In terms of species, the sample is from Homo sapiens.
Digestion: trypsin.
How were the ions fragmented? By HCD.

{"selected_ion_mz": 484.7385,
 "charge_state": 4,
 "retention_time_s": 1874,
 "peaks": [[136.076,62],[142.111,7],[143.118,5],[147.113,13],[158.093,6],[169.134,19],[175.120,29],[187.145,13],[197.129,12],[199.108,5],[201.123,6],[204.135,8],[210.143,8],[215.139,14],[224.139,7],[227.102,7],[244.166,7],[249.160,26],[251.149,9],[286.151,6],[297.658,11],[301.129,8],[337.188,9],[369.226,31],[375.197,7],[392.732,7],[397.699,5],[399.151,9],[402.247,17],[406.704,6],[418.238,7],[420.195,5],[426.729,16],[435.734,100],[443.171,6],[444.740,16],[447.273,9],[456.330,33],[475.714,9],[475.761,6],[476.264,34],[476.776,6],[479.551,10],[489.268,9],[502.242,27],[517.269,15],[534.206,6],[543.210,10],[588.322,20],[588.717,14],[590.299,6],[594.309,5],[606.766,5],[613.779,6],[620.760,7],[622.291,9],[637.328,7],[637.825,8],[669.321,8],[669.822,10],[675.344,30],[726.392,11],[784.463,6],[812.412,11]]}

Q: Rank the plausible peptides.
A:
- PVLHM(ox)VSSEQHSADLNR | very strong

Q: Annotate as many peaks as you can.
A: y1 175.120; y3 402.247; y4 517.269; y6 675.344; y7^2+ 406.704; y11^2+ 622.291; b2 197.129; b4 447.273; b4^2+ 224.139; b5 594.309; b5^2+ 297.658; y1-17 158.093; y7-18^2+ 397.699; y11-17^2+ 613.779; a2 169.134